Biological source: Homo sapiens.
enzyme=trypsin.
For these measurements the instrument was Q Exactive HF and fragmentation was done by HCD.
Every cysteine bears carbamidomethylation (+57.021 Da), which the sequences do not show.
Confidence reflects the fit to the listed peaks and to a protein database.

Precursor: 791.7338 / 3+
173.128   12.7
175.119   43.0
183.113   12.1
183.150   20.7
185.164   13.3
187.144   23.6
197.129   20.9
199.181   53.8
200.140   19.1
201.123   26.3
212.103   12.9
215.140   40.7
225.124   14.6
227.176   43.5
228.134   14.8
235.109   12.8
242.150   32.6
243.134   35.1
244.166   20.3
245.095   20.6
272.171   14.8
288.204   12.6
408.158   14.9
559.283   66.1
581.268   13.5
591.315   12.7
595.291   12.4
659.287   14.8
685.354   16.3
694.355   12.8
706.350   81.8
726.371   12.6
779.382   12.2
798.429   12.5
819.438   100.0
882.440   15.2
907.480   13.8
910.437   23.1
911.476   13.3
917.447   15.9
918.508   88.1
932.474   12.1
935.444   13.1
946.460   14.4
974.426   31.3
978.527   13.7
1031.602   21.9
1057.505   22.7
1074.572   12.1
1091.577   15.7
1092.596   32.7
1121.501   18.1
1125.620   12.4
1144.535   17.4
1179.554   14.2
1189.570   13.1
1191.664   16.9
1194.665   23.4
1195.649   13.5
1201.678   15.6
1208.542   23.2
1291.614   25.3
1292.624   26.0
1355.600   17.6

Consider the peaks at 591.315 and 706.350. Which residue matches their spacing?
Peak-to-peak difference 115.035; matches aspartate (D), residue mass 115.027.

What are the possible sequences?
{"LQSYVDAGTPM[Oxidation]YLVIFPEGTR": "99%"}

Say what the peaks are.
y1 175.119 | b2-NH3 225.124 | b2 242.150 | int(PM[Oxidation]Y) 408.158 | y5 559.283 | b5 591.315 | b6 706.350 | y7 819.438 | b9-H2O 917.447 | y8 918.508 | y17-H2O^2+ 932.474 | b9 935.444 | y9 1031.602 | y19-H2O^2+ 1057.505 | b11 1179.554 | y10 1194.665

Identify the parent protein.
1-acyl-sn-glycerol-3-phosphate acyltransferase epsilon (AGPAT5, Q9NUQ2), residues 156 to 176.